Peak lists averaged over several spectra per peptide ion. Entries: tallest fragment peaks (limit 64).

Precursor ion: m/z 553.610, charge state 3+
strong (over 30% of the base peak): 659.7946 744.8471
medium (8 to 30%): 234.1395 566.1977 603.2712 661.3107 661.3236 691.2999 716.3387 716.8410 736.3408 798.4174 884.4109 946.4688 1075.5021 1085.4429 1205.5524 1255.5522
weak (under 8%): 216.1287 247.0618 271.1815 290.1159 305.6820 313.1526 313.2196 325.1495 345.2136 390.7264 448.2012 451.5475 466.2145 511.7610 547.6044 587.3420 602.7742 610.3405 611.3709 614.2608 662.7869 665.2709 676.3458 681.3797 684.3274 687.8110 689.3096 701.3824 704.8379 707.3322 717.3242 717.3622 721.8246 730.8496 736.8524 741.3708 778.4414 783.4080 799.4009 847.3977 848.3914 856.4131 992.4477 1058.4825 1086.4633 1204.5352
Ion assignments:
234.14,y(2)
691.30,y(6)
847.40,y(7)
946.47,y(8)
1075.50,y(9)
1204.54,y(10)
602.77,y(10)^2+
659.79,y(11)^2+
716.34,y(12)^2+
744.85,y(13)^2+
216.13,y(2)-18
1058.48,y(9)-17
707.33,y(12)-18^2+
736.34,y(13)-17^2+
547.60,precursor-18^3+
716.84,y(12)^2+ isotope
736.85,y(13)-17^2+ isotope
848.39,y(7) isotope
Sequence: GLGLNEEVRPNMDSK
Confidence: 99%
Next best: none
Modifications: none
Molecular formula: C68H115N21O25S
Bond coverage: 9 of 14

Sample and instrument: Organism: Zea mays. Fragmentation was carried out by CID.